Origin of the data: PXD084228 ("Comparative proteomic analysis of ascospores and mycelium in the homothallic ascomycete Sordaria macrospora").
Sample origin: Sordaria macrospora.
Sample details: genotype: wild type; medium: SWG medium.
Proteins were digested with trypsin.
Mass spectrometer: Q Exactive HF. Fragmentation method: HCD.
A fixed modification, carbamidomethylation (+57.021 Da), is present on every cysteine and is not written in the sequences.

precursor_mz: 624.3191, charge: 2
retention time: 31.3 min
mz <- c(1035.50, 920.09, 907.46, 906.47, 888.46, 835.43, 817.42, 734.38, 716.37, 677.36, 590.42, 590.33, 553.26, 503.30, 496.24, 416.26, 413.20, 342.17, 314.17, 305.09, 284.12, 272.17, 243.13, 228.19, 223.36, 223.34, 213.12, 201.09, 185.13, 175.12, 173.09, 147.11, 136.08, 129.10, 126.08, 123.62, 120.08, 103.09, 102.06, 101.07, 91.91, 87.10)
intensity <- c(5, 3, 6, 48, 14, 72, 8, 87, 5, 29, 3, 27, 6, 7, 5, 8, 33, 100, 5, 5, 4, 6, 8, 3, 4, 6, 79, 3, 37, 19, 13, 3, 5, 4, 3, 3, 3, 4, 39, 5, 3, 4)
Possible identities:
* (fo)-ALEATGSSSGAIR (90%)
Elemental formula: C50H86N16O21; Mass error: +6.6 ppm; Share of listed intensity explained: 89%; Backbone bonds with an ion: 9 of 12; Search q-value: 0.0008; Observed mass: 1246.624 Da
Matched peaks: imm. E at 102.06 | internal AT at 173.09 | y1 at 175.12 | a2 at 185.13 | internal EA at 201.09 | b2 at 213.12 | internal LE at 243.13 | a3 at 314.17 | b3 at 342.17 | b4 at 413.20 | y4 at 416.26 | b5-18 at 496.24 | y5 at 503.30 | b6-18 at 553.26 | y6 at 590.33 | y7 at 677.36 | y8-18 at 716.37 | y8 at 734.38 | y9-18 at 817.42 | y9 at 835.43 | y10-18 at 888.46 | y10 at 906.47 | y11 at 1035.50